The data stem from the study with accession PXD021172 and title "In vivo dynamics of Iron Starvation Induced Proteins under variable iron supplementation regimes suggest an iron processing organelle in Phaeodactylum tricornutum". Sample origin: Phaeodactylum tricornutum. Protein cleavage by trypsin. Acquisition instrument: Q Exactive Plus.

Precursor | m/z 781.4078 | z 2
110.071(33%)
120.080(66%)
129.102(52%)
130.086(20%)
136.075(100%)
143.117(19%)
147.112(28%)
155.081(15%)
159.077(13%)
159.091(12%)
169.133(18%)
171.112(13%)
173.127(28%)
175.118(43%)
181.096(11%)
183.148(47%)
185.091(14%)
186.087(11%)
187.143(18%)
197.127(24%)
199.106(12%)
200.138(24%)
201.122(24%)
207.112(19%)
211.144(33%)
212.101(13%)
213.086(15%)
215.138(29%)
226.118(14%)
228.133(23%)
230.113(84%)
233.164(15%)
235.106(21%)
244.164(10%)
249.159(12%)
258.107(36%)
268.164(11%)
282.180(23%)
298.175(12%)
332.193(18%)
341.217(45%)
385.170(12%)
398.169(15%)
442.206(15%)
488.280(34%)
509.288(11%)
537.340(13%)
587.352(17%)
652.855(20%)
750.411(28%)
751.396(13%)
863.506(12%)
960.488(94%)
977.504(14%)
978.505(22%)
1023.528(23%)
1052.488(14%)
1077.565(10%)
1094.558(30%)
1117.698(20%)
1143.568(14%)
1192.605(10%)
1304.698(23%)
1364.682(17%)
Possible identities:
1) [+57.0215]-AEPLAC[+57.0215]IYVGVGQK [very low, 35%]
2) AE[+57.0215]PLAC[+57.0215]IYVGVGQK [very low, 35%]
Neutral mass: 1560.801 Da
What each peak is, taking the likeliest candidate:
  129.102 y(1)-H2O
  130.086 y(1)-NH3
  136.075 imm(Y)
  147.112 y(1)
  230.113 a(2)
  258.107 b(2)
  282.180 int PLA
  332.193 y(3)
  488.280 y(5)
  587.352 y(6)
  652.855 y(12)^2+
  750.411 y(7)
  863.506 y(8)
  1023.528 y(9)
  1094.558 y(10)
  1304.698 y(12)